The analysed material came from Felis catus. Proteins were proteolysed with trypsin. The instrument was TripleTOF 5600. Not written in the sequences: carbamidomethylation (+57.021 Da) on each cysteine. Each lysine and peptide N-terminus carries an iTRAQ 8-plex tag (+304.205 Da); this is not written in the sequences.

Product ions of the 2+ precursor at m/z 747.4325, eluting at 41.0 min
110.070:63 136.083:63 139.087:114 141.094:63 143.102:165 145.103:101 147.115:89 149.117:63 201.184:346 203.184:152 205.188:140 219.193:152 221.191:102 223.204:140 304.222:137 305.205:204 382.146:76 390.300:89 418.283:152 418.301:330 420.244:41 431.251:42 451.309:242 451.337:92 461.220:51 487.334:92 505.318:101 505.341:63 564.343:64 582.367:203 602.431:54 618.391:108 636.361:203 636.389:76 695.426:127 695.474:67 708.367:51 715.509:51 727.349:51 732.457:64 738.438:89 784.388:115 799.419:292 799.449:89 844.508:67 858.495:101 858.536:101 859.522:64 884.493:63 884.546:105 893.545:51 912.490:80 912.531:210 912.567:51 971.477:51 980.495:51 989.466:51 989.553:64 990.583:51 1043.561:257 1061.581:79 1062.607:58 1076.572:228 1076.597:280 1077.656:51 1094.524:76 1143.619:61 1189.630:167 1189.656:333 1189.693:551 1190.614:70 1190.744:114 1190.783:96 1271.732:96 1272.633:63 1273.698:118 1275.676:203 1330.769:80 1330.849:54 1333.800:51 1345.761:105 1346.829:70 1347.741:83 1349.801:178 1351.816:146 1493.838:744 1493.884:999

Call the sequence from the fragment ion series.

Neutral precursor mass: 1492.850 Da, from m/z 747.4325 at charge 2+.

The y-ion series, read from the C-terminus, with a start of 19.018 (water plus a proton):
y2 582.367: +563.349 = perhaps K(+304.21) + M (order unknown)
y4 858.495: +276.128 = perhaps E + F, or L/I + Y (order unknown)
y5 989.553: +131.058 = M
y6 1076.572: +87.019 = S
From the end of the y ladder to the whole peptide (MH+): 417.29 = L/I with the terminal +304.21

b series, reading in from the N-terminus, initial value a proton (1.007):
b1 418.301: +417.294 = L/I with the terminal +304.21
b3 636.361: +218.060 = perhaps A + M(+15.99), or M + S (order unknown)
b4 799.419: +163.058 = Y
b6 1043.561: +244.142 = perhaps L/I + M (order unknown)
From the end of the b ladder to the whole peptide (MH+, less water): 432.29 = K(+304.21)

Across the two ladders, b 799.419 to the complement of y 582.367: 113.08 = L/I
Across the two ladders, b 1043.561 to the complement of y 582.367: 131.06 = M

Answer: the peptide is LSMYLMK, with calculated mass 1492.861 Da. These steps cannot tell L from I.

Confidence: almost certain, 98%
Fragment matches: 1493.884: parent, 418.301: b_1, 799.419: b_4, 1043.561: b_6, 1076.572: y_6, 912.531: b_5, 582.367: y_2, 636.361: b_3, 858.495: y_4, 390.300: a_1, 738.438: parent-H2O++, 989.553: y_5